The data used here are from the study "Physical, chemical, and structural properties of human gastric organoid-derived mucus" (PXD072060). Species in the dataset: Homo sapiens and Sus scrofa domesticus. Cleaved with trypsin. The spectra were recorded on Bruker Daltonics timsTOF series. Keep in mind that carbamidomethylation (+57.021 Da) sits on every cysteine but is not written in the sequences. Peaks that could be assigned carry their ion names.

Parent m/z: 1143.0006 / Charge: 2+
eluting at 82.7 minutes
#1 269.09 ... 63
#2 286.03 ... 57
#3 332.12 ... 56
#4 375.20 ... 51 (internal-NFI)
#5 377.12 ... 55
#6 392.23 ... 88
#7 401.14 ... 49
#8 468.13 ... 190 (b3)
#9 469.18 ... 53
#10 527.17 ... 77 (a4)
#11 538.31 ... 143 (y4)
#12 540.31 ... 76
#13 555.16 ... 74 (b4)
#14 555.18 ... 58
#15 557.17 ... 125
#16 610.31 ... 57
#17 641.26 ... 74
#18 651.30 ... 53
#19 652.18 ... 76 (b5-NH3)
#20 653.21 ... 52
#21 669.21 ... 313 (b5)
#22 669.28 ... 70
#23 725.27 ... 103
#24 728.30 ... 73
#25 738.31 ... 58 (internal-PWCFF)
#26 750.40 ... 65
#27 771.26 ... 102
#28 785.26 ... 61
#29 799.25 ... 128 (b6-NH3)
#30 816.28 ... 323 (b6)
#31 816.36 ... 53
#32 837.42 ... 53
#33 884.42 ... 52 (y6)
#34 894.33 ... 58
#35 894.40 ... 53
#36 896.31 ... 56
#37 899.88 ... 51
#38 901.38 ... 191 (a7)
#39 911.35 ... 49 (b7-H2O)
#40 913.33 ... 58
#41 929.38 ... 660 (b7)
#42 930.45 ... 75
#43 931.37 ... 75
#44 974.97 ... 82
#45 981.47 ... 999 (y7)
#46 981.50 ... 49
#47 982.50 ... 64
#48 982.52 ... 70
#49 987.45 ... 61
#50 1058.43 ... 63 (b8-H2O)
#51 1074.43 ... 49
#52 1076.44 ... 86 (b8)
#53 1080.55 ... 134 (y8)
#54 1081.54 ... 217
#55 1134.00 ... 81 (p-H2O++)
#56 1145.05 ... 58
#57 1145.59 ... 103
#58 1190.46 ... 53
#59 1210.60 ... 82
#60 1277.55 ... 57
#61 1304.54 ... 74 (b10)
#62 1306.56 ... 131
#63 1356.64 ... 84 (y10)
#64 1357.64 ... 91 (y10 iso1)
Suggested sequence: CCFSNFIFEVPWCFFPK, secure, 99%
Modifications: only the fixed ones; Chemical formula: C110H145N23O25S3; Monoisotopic mass: 2283.9944 Da; Matched intensity: 57%; Bonds covered: 10 of 16; Organism: Homo sapiens; Measured neutral mass: 2283.987 Da